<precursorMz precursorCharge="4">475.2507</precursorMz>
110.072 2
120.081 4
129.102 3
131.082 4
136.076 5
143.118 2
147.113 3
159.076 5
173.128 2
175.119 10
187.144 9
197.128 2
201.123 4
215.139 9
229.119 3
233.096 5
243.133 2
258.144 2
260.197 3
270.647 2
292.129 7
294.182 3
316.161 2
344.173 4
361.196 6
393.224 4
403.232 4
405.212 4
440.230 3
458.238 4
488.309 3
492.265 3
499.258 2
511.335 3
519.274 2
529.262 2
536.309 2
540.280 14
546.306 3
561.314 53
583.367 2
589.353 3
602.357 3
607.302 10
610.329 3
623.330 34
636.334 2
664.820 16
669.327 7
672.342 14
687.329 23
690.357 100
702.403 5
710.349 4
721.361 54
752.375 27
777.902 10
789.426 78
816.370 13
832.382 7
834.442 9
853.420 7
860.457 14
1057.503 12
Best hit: TLEILDRPGAYEHLDR
Chance of being right: 0.99
Modified residues: none
Elemental formula: C83H132N24O27
Error: +2.3 ppm
Matched intensity: 29%
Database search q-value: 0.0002
From protein: glutamate-1-semialdehyde 2,1-aminomutase (PPAR00522_LOCUS21495, A0A7S0VNN4)
Protein positions: 355-370
Labelled peaks: 175.119 -> y1; 403.232 -> y3; 540.280 -> y4; 270.647 -> y4^2+; 669.327 -> y5; 832.382 -> y6; 1057.503 -> y9; 529.262 -> y9^2+; 607.302 -> y10^2+; 405.212 -> y10^3+; 664.820 -> y11^2+; 721.361 -> y12^2+; 777.902 -> y13^2+; 215.139 -> b2; 499.258 -> b13^3+; 197.128 -> b2-18; 853.420 -> b15-18^2+; 187.144 -> a2; 292.129 -> GAY internal; 110.072 -> H immonium; 136.076 -> Y immonium

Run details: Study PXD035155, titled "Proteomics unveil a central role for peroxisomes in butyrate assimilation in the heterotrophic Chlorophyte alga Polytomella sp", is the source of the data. Origin (species): Polytomella sp. SAG 198.80. The peptides result from digestion with trypsin. Acquired on Q Exactive HF.